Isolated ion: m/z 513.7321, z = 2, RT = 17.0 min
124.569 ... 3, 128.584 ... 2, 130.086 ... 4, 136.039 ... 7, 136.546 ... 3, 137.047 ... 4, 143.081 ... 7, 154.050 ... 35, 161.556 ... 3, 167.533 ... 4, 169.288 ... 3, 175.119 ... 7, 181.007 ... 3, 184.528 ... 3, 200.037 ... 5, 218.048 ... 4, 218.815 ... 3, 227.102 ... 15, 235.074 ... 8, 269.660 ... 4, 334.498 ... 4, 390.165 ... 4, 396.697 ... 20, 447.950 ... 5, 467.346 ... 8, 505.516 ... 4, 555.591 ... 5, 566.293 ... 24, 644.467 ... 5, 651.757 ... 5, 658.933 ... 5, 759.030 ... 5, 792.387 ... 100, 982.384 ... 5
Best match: SM(ox)PEYVER - 90%
Mods: oxidation on M2
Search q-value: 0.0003
Residues whose order the peaks leave open: S1-M2, P3-E4, Y5-E7
Interpreted peaks: 792.387 y(6)+, 566.293 y(4)+, 396.697 y(6)++, 227.102 internal PE, 235.074 b(2)+, 175.119 y(1)+, 390.165 internal PEY

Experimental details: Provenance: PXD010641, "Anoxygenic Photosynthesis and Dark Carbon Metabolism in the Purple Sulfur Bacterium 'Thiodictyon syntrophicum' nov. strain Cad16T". Sample from Candidatus Thiodictyon syntrophicum str. Cad16. Sample conditions: strain: Cad16T; genome: GCA_002813775.1; material: cells from in situ dialysis bag culture; medium: autotrophic Pfennig's medium II; setting: Lake Cadagno chemocline, in situ. The protease here was trypsin. Setup: Q Exactive, HCD.